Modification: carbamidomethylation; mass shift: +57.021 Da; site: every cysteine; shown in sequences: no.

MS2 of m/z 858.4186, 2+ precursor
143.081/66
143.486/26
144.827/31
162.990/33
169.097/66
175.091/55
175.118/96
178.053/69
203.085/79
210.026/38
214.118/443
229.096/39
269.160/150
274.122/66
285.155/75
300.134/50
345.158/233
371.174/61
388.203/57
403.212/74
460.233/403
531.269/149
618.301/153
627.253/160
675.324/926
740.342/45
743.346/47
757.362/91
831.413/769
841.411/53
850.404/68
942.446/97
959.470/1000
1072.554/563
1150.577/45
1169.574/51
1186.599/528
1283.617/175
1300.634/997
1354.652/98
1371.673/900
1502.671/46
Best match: AAAMANNLQK(+27.99)GSAGPMR
Match probability: 90%
Monoisotopic mass: 1714.8243 Da | Mass error: -1.0 ppm | Matched intensity: 91% | Bonds covered: 14 of 16 | Protein match: RNA-binding protein 39 (Rbm39, Q8VH51) | Protein positions: 235-251 | Species: Mus musculus | Neutral mass: 1714.823 Da | Residues the ladder does not order: P15-M16
Fragment annotation:
y1 175.118
y3 403.212
y4 460.233
y5 531.269
y6 618.301
y7 675.324
y8 831.413
y9 959.470
y10 1072.554
y11 1186.599
y12 1300.634
y13 1371.673
b2 143.081
b3 214.118
b4 345.158
b8 757.362
y9-NH3 942.446
y11-NH3 1169.574
y12-NH3 1283.617
y13-NH3 1354.652
y14-NH3++ 743.346
b7-NH3 627.253
b8-NH3 740.342
internal AM-CO 175.091
internal AM 203.085
internal AAM 274.122
internal QK(+27.99) 285.155

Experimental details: Derived from Mus musculus. Conditions of this sample: strain: GC-1 spermatogonial cell line; material: cell lysate; extract: anti-Flag immunoprecipitation, in-gel digest. The digesting enzyme was trypsin. Run on Orbitrap Fusion Lumos. The peak lists were processed by MaxQuant, which moves fragments of known charge to their 1+ m/z.